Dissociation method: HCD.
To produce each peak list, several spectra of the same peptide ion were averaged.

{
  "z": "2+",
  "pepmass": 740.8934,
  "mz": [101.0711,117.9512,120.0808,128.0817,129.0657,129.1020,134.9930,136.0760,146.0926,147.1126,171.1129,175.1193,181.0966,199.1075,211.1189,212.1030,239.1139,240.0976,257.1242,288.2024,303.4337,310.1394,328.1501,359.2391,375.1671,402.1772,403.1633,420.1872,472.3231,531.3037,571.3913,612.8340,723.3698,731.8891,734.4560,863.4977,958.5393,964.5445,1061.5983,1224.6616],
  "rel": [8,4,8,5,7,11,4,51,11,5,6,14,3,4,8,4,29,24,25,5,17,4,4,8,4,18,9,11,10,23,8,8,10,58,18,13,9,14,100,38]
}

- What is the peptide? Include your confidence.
  1) QQYPTEYVLALR: confident

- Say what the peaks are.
  101.0711 [a1+], 136.0760 [imm Y], 171.1129 [internal PT-CO], 175.1193 [y1+], 181.0966 [internal PT-H2O], 199.1075 [internal PT], 239.1139 [b2-H2O+], 240.0976 [b2-NH3+], 257.1242 [b2+], 288.2024 [y2+], 310.1394 [internal PTE-H2O], 328.1501 [internal PTE], 359.2391 [y3+], 402.1772 [b3-H2O+], 403.1633 [b3-NH3+], 420.1872 [b3+], 472.3231 [y4+], 531.3037 [y9++], 571.3913 [y5+], 612.8340 [y10++], 731.8891 [p-H2O++], 734.4560 [y6+], 863.4977 [y7+], 964.5445 [y8+], 1061.5983 [y9+], 1224.6616 [y10+]

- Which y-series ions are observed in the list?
  y1, y2, y3, y4, y5, y6, y7, y8, y9 and y10.

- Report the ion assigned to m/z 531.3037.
  At m/z 531.3037: y9++, corresponding to the last 9 residues (PTEYVLALR), charge 2+.